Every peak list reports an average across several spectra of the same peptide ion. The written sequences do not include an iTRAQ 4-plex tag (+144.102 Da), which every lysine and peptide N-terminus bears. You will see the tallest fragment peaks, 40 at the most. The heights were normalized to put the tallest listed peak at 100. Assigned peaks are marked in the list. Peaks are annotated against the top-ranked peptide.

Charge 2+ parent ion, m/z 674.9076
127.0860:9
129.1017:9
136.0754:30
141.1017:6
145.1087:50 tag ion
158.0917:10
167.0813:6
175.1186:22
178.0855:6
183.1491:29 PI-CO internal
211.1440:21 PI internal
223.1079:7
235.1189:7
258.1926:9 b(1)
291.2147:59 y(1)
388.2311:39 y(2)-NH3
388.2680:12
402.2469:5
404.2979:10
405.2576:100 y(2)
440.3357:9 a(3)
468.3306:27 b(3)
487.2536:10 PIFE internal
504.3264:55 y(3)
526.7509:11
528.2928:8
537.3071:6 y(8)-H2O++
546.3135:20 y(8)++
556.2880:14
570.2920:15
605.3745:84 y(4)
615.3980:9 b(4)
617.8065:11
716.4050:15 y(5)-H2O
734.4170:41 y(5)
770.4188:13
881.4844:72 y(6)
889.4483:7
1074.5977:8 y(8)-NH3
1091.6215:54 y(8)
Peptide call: LPIFETVNK (prob. 0.99)
Chemical formula: C58[13C]6H105N13[15N]2O16; Calculated mass: 1347.8006 Da; Cleavages seen: 7 of 8; Residues whose order the peaks leave open: P2-I3

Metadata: Sample species: Plasmodium falciparum. Fragmentation by HCD.